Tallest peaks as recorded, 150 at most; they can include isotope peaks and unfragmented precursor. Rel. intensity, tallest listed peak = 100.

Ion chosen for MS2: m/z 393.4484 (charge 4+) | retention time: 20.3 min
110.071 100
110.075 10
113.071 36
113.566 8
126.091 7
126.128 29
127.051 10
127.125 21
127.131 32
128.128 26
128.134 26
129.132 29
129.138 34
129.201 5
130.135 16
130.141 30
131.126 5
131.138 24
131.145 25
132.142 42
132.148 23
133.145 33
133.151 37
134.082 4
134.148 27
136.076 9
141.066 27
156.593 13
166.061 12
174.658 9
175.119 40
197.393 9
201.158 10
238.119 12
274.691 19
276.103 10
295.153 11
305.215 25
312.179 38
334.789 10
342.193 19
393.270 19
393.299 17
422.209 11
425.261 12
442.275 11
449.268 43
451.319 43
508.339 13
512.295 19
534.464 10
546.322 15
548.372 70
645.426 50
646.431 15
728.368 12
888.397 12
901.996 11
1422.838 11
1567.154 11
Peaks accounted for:
- y1, 175.119
- y2, 312.179
- y2(2+), 156.593
- y3, 425.261
- y4, 512.295
- y6, 728.368
- y7, 888.397
- b2, 449.268
- b3, 546.322
- b4(2+), 342.193
- b5(2+), 422.209
- y2-NH3, 295.153
- Imm-H, 110.071
- tag ion, 305.215
- reporter ion, 126.128
- reporter ion, 127.125
- reporter ion, 127.131
- reporter ion, 128.128
- reporter ion, 128.134
- reporter ion, 129.132
- reporter ion, 129.138
- reporter ion, 130.135
- reporter ion, 130.141
- reporter ion, 131.138
- reporter ion, 131.145
- reporter ion, 132.142
- reporter ion, 132.148
- reporter ion, 133.145
- reporter ion, 133.151
- reporter ion, 134.148
Candidate: (tmtpro)-SGPHC(cam)SESIHR
Confidence: very strong, 99%
Mods: a TMTpro tag on the N-terminus and carbamidomethylation on C5
Chemical formula: C58[13C]7H104N20[15N]2O21S
Precursor mass error: +0.1 ppm
Explained intensity: 63%
Backbone bonds with an ion: 8 of 10
Protein's organism: Homo sapiens
Measured neutral mass: 1569.764 Da
Stretches of unproven order: S1-G2, S6-E7

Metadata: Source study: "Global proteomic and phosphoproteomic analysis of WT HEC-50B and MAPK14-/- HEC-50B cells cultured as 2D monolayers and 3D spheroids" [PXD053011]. Sample organism: Homo sapiens. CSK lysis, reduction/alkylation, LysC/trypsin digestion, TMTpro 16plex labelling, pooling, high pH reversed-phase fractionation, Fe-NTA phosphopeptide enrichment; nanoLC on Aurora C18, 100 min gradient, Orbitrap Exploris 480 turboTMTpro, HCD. Experimental condition: strain: HEC-50B; material: cells; time: 12 days culture; extract: phosphopeptides (Fe-NTA enrichment); mixed conditions: wild type and MAPK14 knockout, 2D monolayer and 3D spheroid; fraction: 3. Digestion enzyme: trypsin. The spectra come from Orbitrap Exploris 480, and fragmentation was by HCD.